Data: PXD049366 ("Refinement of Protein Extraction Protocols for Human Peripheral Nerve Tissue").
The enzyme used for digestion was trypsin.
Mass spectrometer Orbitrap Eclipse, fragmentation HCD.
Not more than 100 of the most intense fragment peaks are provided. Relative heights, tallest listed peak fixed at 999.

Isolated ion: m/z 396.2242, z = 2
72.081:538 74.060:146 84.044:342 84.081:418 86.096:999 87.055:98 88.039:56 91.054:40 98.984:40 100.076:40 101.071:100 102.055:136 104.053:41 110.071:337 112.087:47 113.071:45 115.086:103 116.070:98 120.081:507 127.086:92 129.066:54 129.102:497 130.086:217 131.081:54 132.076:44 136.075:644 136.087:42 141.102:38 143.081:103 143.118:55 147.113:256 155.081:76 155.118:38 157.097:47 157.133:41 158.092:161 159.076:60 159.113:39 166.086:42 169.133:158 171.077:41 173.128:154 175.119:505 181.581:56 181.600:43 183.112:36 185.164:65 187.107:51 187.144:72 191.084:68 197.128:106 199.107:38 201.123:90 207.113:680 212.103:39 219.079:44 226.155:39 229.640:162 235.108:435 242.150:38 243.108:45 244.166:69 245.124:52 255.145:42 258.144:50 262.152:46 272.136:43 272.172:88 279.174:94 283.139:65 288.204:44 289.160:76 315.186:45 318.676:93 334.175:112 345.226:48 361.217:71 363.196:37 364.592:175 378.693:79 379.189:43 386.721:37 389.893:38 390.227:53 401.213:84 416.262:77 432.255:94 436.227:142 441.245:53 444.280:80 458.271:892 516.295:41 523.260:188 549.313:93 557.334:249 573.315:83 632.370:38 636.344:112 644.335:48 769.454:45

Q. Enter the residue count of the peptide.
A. Residues: 7.

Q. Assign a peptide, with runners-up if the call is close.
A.
* AYVPVSR (highly likely, 95%)

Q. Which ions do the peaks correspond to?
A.
72.081  imm V
112.087  imm R-NH3
136.075  imm Y
158.092  y1-NH3
175.119  y1
207.113  a2
229.640  y4²⁺
235.108  b2
245.124  y2-NH3
262.152  y2
279.174  y5²⁺
334.175  b3
361.217  y3
441.245  y4-NH3
458.271  y4
557.334  y5

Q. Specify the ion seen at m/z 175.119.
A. m/z 175.119 is due to y1, that is, the last residue (R), charge 1+.

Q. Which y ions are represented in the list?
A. y1, y2, y3, y4 and y5.

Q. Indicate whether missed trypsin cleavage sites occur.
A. Missed sites: 0.